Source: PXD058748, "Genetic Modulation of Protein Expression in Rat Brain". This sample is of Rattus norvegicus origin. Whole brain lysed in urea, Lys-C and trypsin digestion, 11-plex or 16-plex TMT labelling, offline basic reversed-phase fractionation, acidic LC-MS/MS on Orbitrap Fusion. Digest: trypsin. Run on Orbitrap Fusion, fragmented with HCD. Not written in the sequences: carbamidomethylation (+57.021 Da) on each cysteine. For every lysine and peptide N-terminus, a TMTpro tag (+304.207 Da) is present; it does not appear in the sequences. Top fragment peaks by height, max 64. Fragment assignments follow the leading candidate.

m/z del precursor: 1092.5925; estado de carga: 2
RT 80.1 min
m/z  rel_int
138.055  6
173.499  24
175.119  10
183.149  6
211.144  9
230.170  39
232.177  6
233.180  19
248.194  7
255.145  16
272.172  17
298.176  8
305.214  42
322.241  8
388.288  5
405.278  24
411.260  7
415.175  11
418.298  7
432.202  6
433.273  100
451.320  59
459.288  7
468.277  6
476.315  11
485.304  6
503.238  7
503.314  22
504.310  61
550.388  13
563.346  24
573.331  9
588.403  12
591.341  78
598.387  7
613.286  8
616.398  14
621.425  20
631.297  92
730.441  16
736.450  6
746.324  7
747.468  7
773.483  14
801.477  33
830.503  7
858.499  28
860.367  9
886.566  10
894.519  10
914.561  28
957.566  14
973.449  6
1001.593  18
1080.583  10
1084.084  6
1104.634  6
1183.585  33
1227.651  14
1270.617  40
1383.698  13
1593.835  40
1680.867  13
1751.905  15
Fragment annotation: 175.119 [y_1 +R], 272.172 [y_2 +P], 432.202 [y_3 +C], 503.238 [y_4 +A], 631.297 [y_5 +Q], 746.324 [y_6 +D], 860.367 [y_7 +N], 973.449 [y_8 +L], 1183.585 [y_10 +PL], 1270.617 [y_11 +S], 1383.698 [y_12 +I], 1593.835 [y_14 +PL], 1680.867 [y_15 +S], 1751.905 [y_16 +A], 433.273 [b_1 +Q], 504.310 [b_2 +A], 591.341 [b_3 +S], 801.477 [b_5 +PL], 914.561 [b_6 +I], 1001.593 [b_7 +S], 255.145 [y_2-NH3], 415.175 [y_3-NH3], 573.331 [b_3-H2O], 405.278 [a_1], 476.315 [a_2], 563.346 [a_3], 773.483 [a_5], 886.566 [a_6], 1084.084 [precursor-NH3++], 183.149 [PL-CO internal], 211.144 [PL internal], 298.176 [SPL internal], 411.260 [SPLI internal], 305.214 [intact tag]
Putative IDs:
1. QASPLISPLLNDQACPR (confidence 0.99)
Chemical formula: C88[13C]7H159N25[15N]2O29S
Monoisotopic mass: 2183.1693 Da
Share of listed intensity explained: 67%
Bonds covered: 14 of 16
Species: Rattus norvegicus
Measured neutral mass: 2183.170 Da
Stretches of unproven order: P4-L5, P8-L9